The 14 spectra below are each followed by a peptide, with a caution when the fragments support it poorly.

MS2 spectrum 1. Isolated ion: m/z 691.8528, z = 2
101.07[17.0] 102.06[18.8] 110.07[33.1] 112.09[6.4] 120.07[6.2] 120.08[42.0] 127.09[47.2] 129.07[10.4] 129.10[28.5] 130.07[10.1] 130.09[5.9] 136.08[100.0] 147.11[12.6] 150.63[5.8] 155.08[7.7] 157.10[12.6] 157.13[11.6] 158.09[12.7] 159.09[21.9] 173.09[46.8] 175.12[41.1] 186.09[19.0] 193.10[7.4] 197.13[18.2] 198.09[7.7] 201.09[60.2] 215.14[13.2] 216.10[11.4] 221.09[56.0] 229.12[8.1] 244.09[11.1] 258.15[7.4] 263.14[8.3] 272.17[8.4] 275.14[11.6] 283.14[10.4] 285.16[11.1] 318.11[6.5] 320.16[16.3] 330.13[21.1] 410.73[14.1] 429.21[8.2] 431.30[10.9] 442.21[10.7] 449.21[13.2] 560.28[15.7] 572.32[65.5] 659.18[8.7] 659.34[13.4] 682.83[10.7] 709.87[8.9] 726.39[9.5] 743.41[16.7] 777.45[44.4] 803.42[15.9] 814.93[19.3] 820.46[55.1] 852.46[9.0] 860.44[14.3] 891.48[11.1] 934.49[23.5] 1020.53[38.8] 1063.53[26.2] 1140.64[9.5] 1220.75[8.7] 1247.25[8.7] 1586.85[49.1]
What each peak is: {"y1 +K": 147.11, "y3 +K(+43.01)L": 431.30, "y6 +PYE": 820.46, "y6++": 410.73, "y7 +N": 934.49, "y8 +E": 1063.53, "b2 +YG": 221.09, "b3 +V": 320.16, "b4 +E": 449.21, "y1-H2O": 129.10, "y1-NH3": 130.09, "y6-NH3": 803.42, "a2": 193.10, "E immonium": 102.06, "Y immonium": 136.08}
Peptide matches:
- YGVENPYEK(+43.01)LK (prob. 90%)
Precursor error: +2.4 ppm | Protein: Adenylosuccinate lyase (purB, Q9I0K9) | Taxon: Pseudomonas aeruginosa

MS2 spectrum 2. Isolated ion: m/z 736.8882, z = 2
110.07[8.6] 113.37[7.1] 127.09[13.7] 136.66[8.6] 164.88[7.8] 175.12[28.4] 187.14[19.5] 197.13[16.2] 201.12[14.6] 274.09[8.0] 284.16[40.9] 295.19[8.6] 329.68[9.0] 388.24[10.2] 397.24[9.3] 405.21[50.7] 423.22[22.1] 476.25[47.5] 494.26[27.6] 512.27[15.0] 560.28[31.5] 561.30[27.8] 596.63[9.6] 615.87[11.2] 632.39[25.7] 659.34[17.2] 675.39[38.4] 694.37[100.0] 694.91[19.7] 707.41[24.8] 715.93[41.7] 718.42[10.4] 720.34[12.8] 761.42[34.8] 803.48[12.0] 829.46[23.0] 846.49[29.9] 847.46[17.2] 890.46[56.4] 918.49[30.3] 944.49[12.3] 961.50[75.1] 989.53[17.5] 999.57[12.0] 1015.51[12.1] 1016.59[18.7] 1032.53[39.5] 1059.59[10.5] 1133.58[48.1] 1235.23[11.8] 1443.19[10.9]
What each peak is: {"y1 +R": 175.12, "y4 +QSK(+43.01)": 561.30, "y6 +TV": 761.42, "y7 +E": 890.46, "y8 +A": 961.50, "y9 +A": 1032.53, "y10 +T": 1133.58, "b5": 512.27, "y9-NH3": 1015.51, "b4-H2O": 423.22, "b5-H2O": 494.26}
Peptide matches:
- EPLTAAETVQSK(+43.01)R (prob. 85%)
Precursor error: -0.8 ppm

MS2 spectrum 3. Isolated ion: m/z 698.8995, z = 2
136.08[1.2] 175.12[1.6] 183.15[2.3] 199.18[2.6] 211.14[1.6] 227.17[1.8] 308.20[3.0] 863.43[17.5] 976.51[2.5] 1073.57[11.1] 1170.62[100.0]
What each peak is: {"y1 +R": 175.12, "y7": 863.43, "y8 +L": 976.51, "y9 +P": 1073.57, "y10 +P": 1170.62, "b2 +LL": 227.17, "a2": 199.18, "internal-LP-CO": 183.15, "internal-LP": 211.14, "internal-LPP": 308.20}
Peptide matches:
- LLPPLPNTQFTR (prob. 90%)
Precursor error: -2.1 ppm | Protein: Arginine deiminase (arcA, P13981) | Taxon: Pseudomonas aeruginosa

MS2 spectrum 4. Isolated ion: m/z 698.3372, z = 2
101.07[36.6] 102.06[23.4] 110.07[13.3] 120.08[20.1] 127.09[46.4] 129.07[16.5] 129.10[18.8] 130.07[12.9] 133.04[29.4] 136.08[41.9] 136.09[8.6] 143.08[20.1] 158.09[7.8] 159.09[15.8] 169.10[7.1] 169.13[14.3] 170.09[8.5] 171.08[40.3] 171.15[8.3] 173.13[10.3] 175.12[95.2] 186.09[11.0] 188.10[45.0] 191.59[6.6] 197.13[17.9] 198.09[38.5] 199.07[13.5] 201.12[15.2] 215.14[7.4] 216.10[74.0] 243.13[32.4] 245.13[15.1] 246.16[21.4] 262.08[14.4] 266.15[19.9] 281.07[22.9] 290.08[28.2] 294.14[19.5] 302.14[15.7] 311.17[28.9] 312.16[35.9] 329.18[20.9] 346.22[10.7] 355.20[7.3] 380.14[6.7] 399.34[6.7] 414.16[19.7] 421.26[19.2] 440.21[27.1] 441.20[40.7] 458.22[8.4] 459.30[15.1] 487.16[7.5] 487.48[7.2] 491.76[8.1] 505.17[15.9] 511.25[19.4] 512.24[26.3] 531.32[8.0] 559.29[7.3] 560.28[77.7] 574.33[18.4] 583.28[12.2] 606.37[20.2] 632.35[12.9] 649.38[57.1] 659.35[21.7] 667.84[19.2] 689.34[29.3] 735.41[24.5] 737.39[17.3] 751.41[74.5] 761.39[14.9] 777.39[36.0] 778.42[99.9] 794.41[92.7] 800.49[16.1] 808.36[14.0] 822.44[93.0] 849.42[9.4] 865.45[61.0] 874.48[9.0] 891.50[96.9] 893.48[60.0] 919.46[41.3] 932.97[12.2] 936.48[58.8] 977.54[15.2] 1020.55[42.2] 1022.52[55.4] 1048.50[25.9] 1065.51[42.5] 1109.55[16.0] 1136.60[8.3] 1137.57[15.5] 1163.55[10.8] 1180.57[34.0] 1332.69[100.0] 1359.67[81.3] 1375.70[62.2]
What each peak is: {"y1 +R": 175.12, "y3 +FV": 421.26, "y5 +GK(+43.01)": 649.38, "y6 +E": 778.42, "y7 +I": 891.50, "y8 +E": 1020.55, "y9 +C(+57.02)": 1180.57, "b2 +NT": 216.10, "b4 +C(+57.02)E": 505.17, "y1-NH3": 158.09, "y5-NH3": 632.35, "y6-NH3": 761.39, "y7-NH3": 874.48, "y9-NH3": 1163.55, "b2-H2O": 198.09, "b2-NH3": 199.07, "b4-H2O": 487.16, "a2": 188.10, "precursor-H2O++": 689.34, "E immonium": 102.06, "F immonium": 120.08, "C(cam) immonium": 133.04}
Peptide matches:
- NTC(+57.02)EIEGK(+43.01)FVR (prob. 90%)
Precursor error: -1.0 ppm | Protein: Elongation factor G 2 (fusB, Q9I244) | Taxon: Pseudomonas aeruginosa

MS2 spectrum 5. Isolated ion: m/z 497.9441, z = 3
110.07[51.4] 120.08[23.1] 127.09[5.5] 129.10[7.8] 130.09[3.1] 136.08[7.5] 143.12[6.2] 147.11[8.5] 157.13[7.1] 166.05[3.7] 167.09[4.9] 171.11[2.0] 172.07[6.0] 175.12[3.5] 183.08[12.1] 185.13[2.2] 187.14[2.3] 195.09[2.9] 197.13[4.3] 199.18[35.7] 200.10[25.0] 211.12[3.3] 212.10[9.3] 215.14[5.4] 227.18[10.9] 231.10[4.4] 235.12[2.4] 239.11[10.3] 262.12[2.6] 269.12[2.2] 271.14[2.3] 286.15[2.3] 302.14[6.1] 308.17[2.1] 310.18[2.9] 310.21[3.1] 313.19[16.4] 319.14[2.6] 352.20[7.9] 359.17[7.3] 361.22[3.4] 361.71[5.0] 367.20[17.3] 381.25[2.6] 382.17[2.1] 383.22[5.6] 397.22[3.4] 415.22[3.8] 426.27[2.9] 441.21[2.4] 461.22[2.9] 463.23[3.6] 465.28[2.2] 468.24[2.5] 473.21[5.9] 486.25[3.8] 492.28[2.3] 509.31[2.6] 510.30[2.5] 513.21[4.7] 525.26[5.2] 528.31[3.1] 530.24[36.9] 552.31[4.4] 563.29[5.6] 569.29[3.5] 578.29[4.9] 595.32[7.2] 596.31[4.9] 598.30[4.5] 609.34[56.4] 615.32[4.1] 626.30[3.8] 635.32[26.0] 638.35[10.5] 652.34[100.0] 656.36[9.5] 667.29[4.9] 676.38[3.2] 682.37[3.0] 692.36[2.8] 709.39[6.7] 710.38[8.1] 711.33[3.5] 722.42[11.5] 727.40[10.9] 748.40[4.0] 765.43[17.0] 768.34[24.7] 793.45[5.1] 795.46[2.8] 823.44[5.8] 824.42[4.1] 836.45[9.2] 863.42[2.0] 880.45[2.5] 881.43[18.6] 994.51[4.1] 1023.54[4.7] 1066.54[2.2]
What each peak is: {"y1 +K": 147.11, "y2 +Y": 310.18, "y3 +G": 367.20, "y5 +GK(+43.01)": 595.32, "y6 +G": 652.34, "y7 +L": 765.43, "y7++": 383.22, "b2 +AQ": 200.10, "b3 +L": 313.19, "b4 +L": 426.27, "b6 +TE": 656.36, "b7 +A": 727.40, "y1-H2O": 129.10, "y1-NH3": 130.09, "y5-NH3": 578.29, "y6-NH3": 635.32, "y7-NH3": 748.40, "y10-NH3++": 525.26, "b2-NH3": 183.08, "b5-H2O": 509.31, "b5-NH3": 510.30, "b6-H2O": 638.35, "b7-H2O": 709.39, "b7-NH3": 710.38, "internal-GGK(+43.01)": 286.15, "internal-TEA": 302.14, "internal-LTEA": 415.22, "Y immonium": 136.08}
Peptide matches:
- AQLLTEALGGK(+43.01)GYK (prob. 90%)
Precursor error: +0.8 ppm

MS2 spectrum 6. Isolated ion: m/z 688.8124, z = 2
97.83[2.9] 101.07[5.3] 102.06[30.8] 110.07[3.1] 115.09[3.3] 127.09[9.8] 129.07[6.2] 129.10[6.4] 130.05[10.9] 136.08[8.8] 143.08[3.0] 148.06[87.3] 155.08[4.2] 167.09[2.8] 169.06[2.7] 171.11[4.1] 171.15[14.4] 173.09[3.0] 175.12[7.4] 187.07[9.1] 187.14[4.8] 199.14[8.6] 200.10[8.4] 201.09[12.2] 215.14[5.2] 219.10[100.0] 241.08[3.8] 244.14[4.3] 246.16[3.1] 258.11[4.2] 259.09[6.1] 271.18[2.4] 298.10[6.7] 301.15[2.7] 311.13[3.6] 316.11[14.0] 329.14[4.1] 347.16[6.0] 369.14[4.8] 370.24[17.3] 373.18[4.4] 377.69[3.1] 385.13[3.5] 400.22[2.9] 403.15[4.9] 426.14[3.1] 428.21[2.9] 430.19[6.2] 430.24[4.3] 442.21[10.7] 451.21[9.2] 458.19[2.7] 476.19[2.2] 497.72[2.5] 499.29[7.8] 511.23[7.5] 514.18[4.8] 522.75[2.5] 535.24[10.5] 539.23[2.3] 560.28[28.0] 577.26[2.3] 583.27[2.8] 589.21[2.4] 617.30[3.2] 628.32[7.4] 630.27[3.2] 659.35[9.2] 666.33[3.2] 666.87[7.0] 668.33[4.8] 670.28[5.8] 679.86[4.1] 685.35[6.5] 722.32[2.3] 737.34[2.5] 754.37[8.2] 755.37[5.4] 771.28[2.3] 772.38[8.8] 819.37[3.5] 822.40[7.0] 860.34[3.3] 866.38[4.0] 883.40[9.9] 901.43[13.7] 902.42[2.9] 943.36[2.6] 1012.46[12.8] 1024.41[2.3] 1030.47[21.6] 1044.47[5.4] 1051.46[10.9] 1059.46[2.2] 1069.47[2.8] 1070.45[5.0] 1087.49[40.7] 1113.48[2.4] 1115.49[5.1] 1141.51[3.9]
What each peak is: {"y1 +E": 148.06, "y2 +A": 219.10, "y4 +GA": 347.16, "y5 +E": 476.19, "b2 +VV": 199.14, "b3 +K(+43.01)": 370.24, "b4 +E": 499.29, "b5 +E": 628.32, "b6 +G": 685.35, "b7 +S": 772.38, "b8 +E": 901.43, "b8++": 451.21, "b9 +E": 1030.47, "b10 +G": 1087.49, "y1-H2O": 130.05, "y2-H2O": 201.09, "y4-H2O": 329.14, "y5-H2O": 458.19, "y9-H2O": 860.34, "y12-H2O++": 630.27, "b6-NH3": 668.33, "b7-H2O": 754.37, "b7-NH3": 755.37, "b7-H2O++": 377.69, "b8-H2O": 883.40, "b8-H2O++": 442.21, "b9-H2O": 1012.46, "b10-H2O": 1069.47, "b10-NH3": 1070.45, "b10-H2O++": 535.24, "b11-NH3": 1141.51, "a2": 171.15, "internal-GA-CO": 101.07, "internal-AA-CO": 115.09, "internal-GA": 129.07, "internal-AA": 143.08, "internal-EG-H2O": 169.06, "internal-EG": 187.07, "internal-GAA": 200.10, "internal-EE-H2O": 241.08, "internal-EGA": 258.11, "internal-EE": 259.09, "internal-VK(+43.01)": 271.18, "internal-EEG-H2O": 298.10, "internal-K(+43.01)E": 301.15, "internal-EEG": 316.11, "internal-VK(+43.01)E": 400.22, "internal-EEGS": 403.15, "internal-K(+43.01)EE": 430.19, "E immonium": 102.06}
Peptide matches:
- VVK(+43.01)EEGSEEGAAE (prob. 85%)
- (+43.01)-VVKEEGSEEGAAE (prob. 5%)
Positional isomers that this scan does not fully resolve.
Precursor error: -0.1 ppm | Protein: Large ribosomal subunit protein bL25 (rplY, Q9HVC4) | Taxon: Pseudomonas aeruginosa

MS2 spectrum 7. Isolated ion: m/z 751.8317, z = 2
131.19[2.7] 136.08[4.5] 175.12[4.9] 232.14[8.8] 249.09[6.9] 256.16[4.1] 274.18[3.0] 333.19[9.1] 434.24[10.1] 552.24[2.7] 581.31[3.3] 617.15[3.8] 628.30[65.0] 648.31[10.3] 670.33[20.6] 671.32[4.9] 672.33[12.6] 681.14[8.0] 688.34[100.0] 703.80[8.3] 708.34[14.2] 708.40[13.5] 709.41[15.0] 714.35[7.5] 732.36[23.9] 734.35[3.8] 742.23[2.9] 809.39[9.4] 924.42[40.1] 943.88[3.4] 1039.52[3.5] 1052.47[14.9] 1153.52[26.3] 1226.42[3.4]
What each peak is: {"y1 +R": 175.12, "y2 +G": 232.14, "y3 +T": 333.19, "y4 +T": 434.24, "y5 +F": 581.31, "y7 +NN": 809.39, "y8 +N(+0.98)": 924.42, "y9 +Q": 1052.47, "y10 +T": 1153.52}
Peptide matches:
- TTM(+15.99)TQN(+0.98)NNFTTGR (prob. 95%)
Precursor error: +1.4 ppm | Protein: CTP synthase (pyrG, Q9HXZ4) | Taxon: Pseudomonas aeruginosa

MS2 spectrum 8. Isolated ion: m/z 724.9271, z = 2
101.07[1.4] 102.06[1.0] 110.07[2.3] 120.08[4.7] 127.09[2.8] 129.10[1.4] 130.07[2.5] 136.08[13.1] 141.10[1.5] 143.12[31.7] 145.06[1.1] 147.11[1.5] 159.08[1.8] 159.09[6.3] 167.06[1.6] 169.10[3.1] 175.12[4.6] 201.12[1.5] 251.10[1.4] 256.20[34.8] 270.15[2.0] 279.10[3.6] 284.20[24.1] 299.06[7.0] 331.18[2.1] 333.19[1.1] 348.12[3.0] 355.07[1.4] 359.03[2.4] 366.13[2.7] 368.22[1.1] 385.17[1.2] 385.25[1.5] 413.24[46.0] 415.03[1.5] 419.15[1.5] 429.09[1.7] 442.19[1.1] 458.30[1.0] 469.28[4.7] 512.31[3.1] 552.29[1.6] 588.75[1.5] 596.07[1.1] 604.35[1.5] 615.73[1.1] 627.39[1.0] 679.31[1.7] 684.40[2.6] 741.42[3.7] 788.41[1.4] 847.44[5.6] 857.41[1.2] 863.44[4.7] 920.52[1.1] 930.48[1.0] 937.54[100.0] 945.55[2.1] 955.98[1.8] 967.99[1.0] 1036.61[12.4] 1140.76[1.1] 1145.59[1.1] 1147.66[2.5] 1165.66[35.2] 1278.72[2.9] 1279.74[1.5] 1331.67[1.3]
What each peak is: {"y1 +R": 175.12, "y4 +LLG": 458.30, "y6 +PE": 684.40, "y7 +G": 741.42, "y9 +PV": 937.54, "y9++": 469.28, "y10 +V": 1036.61, "y11 +E": 1165.66, "b2 +(+57.02)-IL": 284.20, "b3 +E": 413.24, "b4 +V": 512.31, "y9-NH3": 920.52, "a1": 143.12, "a2": 256.20, "a3": 385.25, "E immonium": 102.06}
Peptide matches:
- (+57.02)-ILEVPVGPELLGR (prob. 65%)

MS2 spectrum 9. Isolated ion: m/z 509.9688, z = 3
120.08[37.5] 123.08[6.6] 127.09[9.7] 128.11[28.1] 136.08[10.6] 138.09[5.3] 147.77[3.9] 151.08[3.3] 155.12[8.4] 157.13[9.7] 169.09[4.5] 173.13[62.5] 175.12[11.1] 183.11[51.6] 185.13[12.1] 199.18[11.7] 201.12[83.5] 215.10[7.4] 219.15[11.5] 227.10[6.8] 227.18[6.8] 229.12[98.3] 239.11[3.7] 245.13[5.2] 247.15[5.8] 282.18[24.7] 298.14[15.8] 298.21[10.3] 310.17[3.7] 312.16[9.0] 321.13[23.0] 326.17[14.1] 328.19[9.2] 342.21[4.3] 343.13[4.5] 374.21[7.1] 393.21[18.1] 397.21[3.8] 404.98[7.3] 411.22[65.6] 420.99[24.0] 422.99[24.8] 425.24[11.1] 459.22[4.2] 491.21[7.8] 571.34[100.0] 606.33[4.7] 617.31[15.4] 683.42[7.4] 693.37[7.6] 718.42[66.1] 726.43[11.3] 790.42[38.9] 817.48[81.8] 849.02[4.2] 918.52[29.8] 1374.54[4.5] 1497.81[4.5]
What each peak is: {"y1 +R": 175.12, "y4 +M(+15.99)LK(+43.01)": 606.33, "y5 +S": 693.37, "y6 +P": 790.42, "b2 +IA": 185.13, "b3 +L": 298.21, "y6-CH4SO": 726.43, "a2": 157.13}
Peptide matches:
- IALILDVPSM(+15.99)LK(+43.01)R (prob. 40%)

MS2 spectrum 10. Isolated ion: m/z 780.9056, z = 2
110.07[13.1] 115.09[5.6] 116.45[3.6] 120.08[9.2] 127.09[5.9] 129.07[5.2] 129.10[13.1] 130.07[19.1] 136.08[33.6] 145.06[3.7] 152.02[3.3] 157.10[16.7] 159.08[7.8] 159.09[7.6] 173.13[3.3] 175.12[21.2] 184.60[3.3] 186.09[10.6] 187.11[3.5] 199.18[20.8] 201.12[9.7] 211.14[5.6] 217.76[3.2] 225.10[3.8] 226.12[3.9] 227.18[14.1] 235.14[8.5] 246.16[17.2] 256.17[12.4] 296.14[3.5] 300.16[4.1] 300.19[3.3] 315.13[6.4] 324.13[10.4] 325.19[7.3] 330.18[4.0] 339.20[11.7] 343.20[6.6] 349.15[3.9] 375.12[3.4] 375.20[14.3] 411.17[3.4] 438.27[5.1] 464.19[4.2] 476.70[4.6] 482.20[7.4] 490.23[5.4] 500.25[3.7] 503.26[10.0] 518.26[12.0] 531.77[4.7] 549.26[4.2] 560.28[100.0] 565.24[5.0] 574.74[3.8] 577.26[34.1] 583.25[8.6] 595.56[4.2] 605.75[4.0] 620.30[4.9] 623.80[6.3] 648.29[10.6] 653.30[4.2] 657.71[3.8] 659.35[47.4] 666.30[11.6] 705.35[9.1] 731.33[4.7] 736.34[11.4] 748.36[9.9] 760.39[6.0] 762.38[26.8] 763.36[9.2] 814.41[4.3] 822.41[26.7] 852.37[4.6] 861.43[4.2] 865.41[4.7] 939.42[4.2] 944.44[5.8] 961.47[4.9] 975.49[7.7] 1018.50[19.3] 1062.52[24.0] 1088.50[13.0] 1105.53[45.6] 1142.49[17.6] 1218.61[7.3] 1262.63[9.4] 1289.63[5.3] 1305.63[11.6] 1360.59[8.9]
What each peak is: {"y1 +R": 175.12, "y3 +AE": 375.20, "y4 +D": 490.23, "y5 +S": 577.26, "y6 +K(+43.01)": 748.36, "y8 +NV": 961.47, "y9 +G": 1018.50, "y10 +S": 1105.53, "y11 +L": 1218.61, "y12 +S": 1305.63, "b2 +GV": 157.10, "b3 +V": 256.17, "b4 +S": 343.20, "y6-NH3": 731.33, "y8-NH3": 944.44, "y10-NH3": 1088.50, "b4-H2O": 325.19, "b5-H2O": 438.27, "a2": 129.10, "internal-VSL": 300.19}
Peptide matches:
- GVVSLSGNVK(+43.01)SDAER (prob. 90%)
Precursor error: +4.0 ppm

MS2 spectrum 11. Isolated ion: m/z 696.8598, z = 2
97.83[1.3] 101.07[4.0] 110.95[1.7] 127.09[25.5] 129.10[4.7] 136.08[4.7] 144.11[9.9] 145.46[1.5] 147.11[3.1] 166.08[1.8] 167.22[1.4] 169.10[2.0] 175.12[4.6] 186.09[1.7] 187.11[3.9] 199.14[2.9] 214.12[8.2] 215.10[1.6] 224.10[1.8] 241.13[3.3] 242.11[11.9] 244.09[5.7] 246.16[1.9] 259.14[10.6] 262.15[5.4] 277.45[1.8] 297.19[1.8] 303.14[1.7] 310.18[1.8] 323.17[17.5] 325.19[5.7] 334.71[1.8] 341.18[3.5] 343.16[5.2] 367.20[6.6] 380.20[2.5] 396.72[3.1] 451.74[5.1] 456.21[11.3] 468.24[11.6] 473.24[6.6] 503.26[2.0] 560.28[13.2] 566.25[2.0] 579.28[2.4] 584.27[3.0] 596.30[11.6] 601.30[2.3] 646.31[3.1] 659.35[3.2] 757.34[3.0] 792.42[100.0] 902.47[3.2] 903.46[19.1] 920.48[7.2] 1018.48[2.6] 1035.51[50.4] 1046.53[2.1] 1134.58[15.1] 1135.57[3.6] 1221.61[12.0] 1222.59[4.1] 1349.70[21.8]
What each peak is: {"y1 +K": 147.11, "y2 +Y": 310.18, "y3 +G": 367.20, "y4 +T": 468.24, "y5 +Q": 596.30, "y7 +PV": 792.42, "y7++": 396.72, "y8 +Q": 920.48, "y9 +D": 1035.51, "y10 +V": 1134.58, "y11 +S": 1221.61, "b2 +K(+43.01)S": 259.14, "b4 +VD": 473.24, "b5 +Q": 601.30, "y1-H2O": 129.10, "y5-NH3": 579.28, "y8-H2O": 902.47, "y8-NH3": 903.46, "y8-H2O++": 451.74, "y9-NH3": 1018.48, "b2-H2O": 241.13, "b2-NH3": 242.11, "b3-NH3": 341.18, "b4-NH3": 456.21, "b5-NH3": 584.27, "a1": 144.11, "internal-SV-H2O": 169.10, "internal-SV": 187.11, "internal-VD": 215.10, "internal-DQ": 244.09, "internal-QPV": 325.19, "internal-VDQ": 343.16, "Q immonium": 101.07, "Y immonium": 136.08}
Peptide matches:
- K(+43.01)SVDQPVQTGYK (prob. 85%)
Precursor error: +0.4 ppm | Protein: ATP synthase subunit alpha (atpA, Q9HT18) | Taxon: Pseudomonas aeruginosa

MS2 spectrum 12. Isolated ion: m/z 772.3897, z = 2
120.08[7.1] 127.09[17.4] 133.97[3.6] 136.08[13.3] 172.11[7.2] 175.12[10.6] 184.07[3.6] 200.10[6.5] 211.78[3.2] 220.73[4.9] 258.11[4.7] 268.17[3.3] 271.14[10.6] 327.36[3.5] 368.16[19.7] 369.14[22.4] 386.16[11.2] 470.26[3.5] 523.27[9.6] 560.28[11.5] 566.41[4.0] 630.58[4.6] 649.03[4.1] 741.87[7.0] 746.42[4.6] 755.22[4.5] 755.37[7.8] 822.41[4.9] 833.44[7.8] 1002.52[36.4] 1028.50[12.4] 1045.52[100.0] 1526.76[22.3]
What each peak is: {"y1 +R": 175.12, "y6": 746.42, "y7 +S": 833.44, "y9 +PD": 1045.52, "y9++": 523.27, "b2 +QA": 200.10, "b3 +A": 271.14, "b4 +D": 386.16, "y9-NH3": 1028.50, "b4-H2O": 368.16, "b4-NH3": 369.14, "a2": 172.11, "internal-AAD": 258.11}
Peptide matches:
- QAADLPDSAELK(+43.01)SR (prob. 85%)
Precursor error: +0.7 ppm

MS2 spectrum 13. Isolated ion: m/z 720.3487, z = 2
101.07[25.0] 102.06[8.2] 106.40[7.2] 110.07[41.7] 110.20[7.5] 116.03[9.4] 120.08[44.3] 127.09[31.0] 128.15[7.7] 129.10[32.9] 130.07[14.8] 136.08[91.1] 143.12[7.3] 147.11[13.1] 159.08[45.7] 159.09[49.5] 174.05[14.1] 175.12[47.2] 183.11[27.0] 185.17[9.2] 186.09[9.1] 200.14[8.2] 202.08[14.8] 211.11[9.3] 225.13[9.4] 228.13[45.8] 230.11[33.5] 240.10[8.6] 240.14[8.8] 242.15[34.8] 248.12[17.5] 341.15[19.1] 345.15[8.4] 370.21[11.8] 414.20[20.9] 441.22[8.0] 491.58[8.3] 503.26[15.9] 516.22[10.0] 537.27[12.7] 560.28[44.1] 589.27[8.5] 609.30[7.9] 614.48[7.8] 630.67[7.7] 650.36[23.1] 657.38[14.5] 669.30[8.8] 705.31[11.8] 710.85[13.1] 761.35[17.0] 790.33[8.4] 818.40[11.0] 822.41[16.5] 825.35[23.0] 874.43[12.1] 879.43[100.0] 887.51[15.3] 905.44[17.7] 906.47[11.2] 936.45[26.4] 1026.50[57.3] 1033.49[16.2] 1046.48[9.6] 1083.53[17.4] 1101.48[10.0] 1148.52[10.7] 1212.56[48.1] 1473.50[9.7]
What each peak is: {"y1 +R": 175.12, "y4 +SQF": 537.27, "y5 +I": 650.36, "y7 +GD": 822.41, "y8 +G": 879.43, "y9 +F": 1026.50, "y10 +E(+57.02)": 1212.56, "b2 +LN": 228.13, "b3 +E(+57.02)": 414.20, "b7": 790.33, "b2-NH3": 211.11, "b10-NH3": 1101.48, "a2": 200.14, "Q immonium": 101.07, "F immonium": 120.08}
Peptide matches:
- LNE(+57.02)FGGDISQFR (prob. 75%)

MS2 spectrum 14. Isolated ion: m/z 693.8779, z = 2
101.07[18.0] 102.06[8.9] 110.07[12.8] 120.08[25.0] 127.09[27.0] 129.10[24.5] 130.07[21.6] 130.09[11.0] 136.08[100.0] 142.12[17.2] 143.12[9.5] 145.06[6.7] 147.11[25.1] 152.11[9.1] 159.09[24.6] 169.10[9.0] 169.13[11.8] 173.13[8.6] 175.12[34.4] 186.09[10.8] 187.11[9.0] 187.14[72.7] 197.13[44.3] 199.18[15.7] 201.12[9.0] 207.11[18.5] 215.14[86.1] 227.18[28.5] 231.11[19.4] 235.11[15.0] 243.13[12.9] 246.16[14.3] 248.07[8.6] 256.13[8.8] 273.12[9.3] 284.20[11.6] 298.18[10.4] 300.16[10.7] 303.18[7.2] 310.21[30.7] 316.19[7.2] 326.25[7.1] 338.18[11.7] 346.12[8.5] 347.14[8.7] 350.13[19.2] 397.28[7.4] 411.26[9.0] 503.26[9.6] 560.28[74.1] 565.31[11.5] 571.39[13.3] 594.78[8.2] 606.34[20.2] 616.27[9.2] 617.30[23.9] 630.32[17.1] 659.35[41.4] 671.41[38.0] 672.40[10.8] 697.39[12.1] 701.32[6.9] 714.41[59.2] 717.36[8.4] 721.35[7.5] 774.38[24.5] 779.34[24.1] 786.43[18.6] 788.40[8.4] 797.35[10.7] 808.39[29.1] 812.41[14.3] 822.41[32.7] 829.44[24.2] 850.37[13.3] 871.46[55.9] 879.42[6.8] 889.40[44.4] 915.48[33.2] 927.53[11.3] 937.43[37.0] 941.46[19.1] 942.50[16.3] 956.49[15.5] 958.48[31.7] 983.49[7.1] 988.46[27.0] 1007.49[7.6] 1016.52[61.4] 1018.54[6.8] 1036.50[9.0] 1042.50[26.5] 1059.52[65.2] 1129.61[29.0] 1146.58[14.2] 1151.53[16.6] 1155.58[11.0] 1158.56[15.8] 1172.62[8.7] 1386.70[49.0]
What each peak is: {"y1 +K": 147.11, "y6": 714.41, "y7 +D": 829.44, "y8 +E": 958.48, "y9 +T": 1059.52, "y10 +L": 1172.62, "b2 +LT": 215.14, "y1-H2O": 129.10, "y1-NH3": 130.09, "y6-NH3": 697.39, "y8-NH3": 941.46, "y9-NH3": 1042.50, "b2-H2O": 197.13, "b3-H2O": 310.21, "b4-H2O": 411.26, "a2": 187.14, "internal-TLT-H2O": 298.18, "internal-EAV": 300.16, "internal-TLT": 316.19, "internal-TED": 346.12, "E immonium": 102.06}
Peptide matches:
- LTLTEDPK(+43.01)EAVK (prob. 90%)
Precursor error: +0.7 ppm | Protein: Ornithine carbamoyltransferase, catabolic (arcB, P08308) | Taxon: Pseudomonas aeruginosa

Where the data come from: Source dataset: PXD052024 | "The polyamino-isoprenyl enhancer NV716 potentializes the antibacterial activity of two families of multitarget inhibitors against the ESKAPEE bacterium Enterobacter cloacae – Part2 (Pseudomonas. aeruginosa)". The sample is from Pseudomonas aeruginosa BWHPSA046. The peptides come from proteins digested with trypsin. The instrument was Q Exactive Plus. Fragment m/z values are singly charged equivalents where a charge could be assigned, and as recorded otherwise.